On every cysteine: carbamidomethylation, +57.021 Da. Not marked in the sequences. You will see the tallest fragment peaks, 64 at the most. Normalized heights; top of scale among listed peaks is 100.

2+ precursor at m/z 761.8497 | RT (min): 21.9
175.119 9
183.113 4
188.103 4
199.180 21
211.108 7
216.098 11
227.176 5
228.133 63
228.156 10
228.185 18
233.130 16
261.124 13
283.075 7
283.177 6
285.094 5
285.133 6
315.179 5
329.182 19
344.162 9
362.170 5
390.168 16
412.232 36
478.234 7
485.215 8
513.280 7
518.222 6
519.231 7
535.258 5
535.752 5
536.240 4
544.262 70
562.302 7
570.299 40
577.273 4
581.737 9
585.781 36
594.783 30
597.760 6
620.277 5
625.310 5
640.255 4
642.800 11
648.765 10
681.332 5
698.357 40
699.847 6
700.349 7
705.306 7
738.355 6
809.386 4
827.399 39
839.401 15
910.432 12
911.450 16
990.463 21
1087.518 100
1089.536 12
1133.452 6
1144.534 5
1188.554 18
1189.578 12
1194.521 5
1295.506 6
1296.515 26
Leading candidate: INTPYEQGTP[Oxidation]CAR
Conf.: low, 40%
Also possible: another sequence or form, low, 60%
Peak assignments:
175.119 9 y(1)
183.113 4 none
188.103 4 none
199.180 21 none
211.108 7 b(2)-17
216.098 11 none
227.176 5 none
228.133 63 b(2)
228.156 10 none
228.185 18 none
233.130 16 none
261.124 13 none
283.075 7 none
283.177 6 none
285.094 5 none
285.133 6 none
315.179 5 none
329.182 19 b(3)
344.162 9 none
362.170 5 none
390.168 16 none
412.232 36 none
478.234 7 none
485.215 8 none
513.280 7 none
518.222 6 none
519.231 7 y(4)
535.258 5 none
535.752 5 none
536.240 4 none
544.262 70 none
562.302 7 none
570.299 40 none
577.273 4 none
581.737 9 none
585.781 36 none
594.783 30 none
597.760 6 y(10)^2
620.277 5 y(5)
625.310 5 none
640.255 4 none
642.800 11 none
648.765 10 none
681.332 5 none
698.357 40 none
699.847 6 none
700.349 7 none
705.306 7 y(12)^2
738.355 6 none
809.386 4 none
827.399 39 none
839.401 15 none
910.432 12 none
911.450 16 none
990.463 21 none
1087.518 100 none
1089.536 12 none
1133.452 6 none
1144.534 5 none
1188.554 18 none
1189.578 12 none
1194.521 5 y(10)
1295.506 6 none
1296.515 26 none

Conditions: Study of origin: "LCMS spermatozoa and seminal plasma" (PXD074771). Sample origin: Equus caballus. Ejaculates separated into seminal plasma and sperm pellet; proteins digested and analysed by Vanquish nanoLC with Orbitrap Exploris 240 in DDA mode; Sequest HT search against horse UniProt proteome, 1% FDR. Recorded for this sample: material: spermatozoa (semen pellet). Digestion of the proteins employed trypsin. Ion dissociation was performed by HCD.